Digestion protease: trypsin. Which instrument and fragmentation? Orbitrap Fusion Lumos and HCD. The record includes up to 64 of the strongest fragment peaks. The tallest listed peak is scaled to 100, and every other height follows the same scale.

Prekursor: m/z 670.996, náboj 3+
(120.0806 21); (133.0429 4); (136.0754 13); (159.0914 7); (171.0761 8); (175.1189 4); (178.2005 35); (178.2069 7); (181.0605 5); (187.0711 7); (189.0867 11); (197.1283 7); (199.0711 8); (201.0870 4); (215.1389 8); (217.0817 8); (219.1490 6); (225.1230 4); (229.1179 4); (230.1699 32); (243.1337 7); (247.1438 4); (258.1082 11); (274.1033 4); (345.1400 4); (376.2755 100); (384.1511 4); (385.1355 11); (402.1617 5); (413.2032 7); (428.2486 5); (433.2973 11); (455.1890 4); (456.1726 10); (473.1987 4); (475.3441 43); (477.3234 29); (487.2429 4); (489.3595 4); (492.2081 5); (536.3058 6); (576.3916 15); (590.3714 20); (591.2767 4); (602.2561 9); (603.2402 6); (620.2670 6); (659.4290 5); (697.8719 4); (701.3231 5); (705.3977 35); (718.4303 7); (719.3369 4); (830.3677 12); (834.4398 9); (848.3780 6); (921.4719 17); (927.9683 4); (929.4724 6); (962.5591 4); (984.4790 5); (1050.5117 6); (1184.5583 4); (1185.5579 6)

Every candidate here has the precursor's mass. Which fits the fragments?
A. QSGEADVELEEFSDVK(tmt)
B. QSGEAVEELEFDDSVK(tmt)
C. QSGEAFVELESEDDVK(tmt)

C

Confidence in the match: 0.99
Fragment assignments:
mz,ion
376.2755,y1
475.3441,y2
705.3977,y4
230.1699,tag ion
120.0806,Imm-F
590.3714,y3
921.4719,y6
830.3677,b8-H2O
258.1082,int GEA
385.1355,b4-NH3
189.0867,int ES-CO
456.1726,b5-NH3
602.2561,b6-H2O
834.4398,y5
215.1389,int EL-CO
217.0817,int ES
199.0711,b2-NH3
187.0711,int GE
243.1337,int EL
603.2402,b6-NH3
848.3780,b8
1050.5117,y7
620.2670,b6
219.1490,int FV-CO
701.3231,b7-H2O
402.1617,b4
345.1400,int SGEA
229.1179,int VE
274.1033,int SGE
225.1230,int EL-H2O
719.3369,b7
473.1987,b5
384.1511,b4-H2O
247.1438,int FV
455.1890,b5-H2O
201.0870,int EA